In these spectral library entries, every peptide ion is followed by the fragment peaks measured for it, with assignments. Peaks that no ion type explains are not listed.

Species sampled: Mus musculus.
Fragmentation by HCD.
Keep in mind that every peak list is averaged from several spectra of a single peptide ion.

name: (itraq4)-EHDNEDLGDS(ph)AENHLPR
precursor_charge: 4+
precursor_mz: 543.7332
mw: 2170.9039
peaks:
  102.055: 20  # imm(E)
  110.072: 26  # imm(H)
  175.119: 36  # y1
  263.623: 29  # b3(2+)
  272.172: 100  # y2
  312.132: 22  # b4-NH3(2+)
  318.684: 13  # y5(2+)
  320.644: 53  # b4(2+)
  321.141: 24  # b4(2+) 13C
  376.654: 15  # b5-NH3(2+)
  385.167: 30  # b5(2+)
  385.256: 35  # y3
  411.213: 20  # b2
  418.721: 11  # y7(2+)
  434.166: 42  # b6-NH3(2+)
  442.680: 64  # b6(2+)
  453.234: 35  # y8-H3PO4(2+)
  510.747: 21  # y9-H3PO4(2+)
  522.317: 24  # y4
  526.238: 28  # b3
  539.258: 55  # y10-H3PO4(2+)
  595.801: 18  # y11-H3PO4(2+)
  636.360: 22  # y5
  640.282: 18  # b4
  765.400: 18  # y6
  867.328: 13  # b6-NH3
  884.351: 30  # b6
  1077.518: 11  # y10-H3PO4
ID confidence: 0.99

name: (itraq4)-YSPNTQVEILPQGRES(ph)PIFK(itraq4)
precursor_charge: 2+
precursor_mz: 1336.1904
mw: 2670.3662
peaks:
  145.106: 41  # tag ion
  291.216: 52  # y1
  308.172: 49  # b1
  313.148: 24  # PNT internal
  367.220: 16  # a2
  395.202: 38  # b2
  438.281: 55  # y2
  648.419: 56  # y4
  689.340: 19  # b5-H2O
  707.355: 22  # b5
  807.405: 24  # a6
  835.394: 43  # b6
  934.479: 49  # b7
  1063.513: 67  # b8
  1176.622: 31  # b9
  1284.706: 100  # y10-H3PO4
  1397.794: 36  # y11-H3PO4
  1639.910: 25  # y13-H3PO4
  1640.921: 38  # y13-H3PO4 13C
ID confidence: 0.99

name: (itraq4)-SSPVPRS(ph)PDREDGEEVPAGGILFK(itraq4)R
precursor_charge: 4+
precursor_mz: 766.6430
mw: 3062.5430
peaks:
  145.109: 4  # tag ion
  175.119: 6  # y1
  232.142: 3  # b1
  467.802: 4  # y7(2+)
  515.297: 4  # b4
  551.847: 29  # y9(2+)
  594.386: 4  # y3
  621.607: 5  # b15(3+)
  621.948: 6  # b15(3+) 13C
  622.292: 5  # b15(3+) 13C2
  639.687: 3  # y16(3+)
  707.468: 7  # y4
  710.377: 5  # y18(3+)
  725.364: 7  # b12-H3PO4(2+)
  742.151: 75  # precursor-H3PO4(4+)
  742.400: 100  # precursor-H3PO4(4+) 13C
  758.941: 4  # y13(2+)
  762.386: 3  # precursor-NH3(4+)
  837.472: 5  # b7-H3PO4
  882.917: 11  # b15-H3PO4(2+)
  931.912: 4  # b15(2+)
  934.595: 8  # y7
  1005.634: 6  # y8
  1102.689: 19  # y9
ID confidence: 0.85
Runners-up: (itraq4)-SS(ph)PVPRSPDREDGEEVPAGGILFK(itraq4)R (prob. 0.10)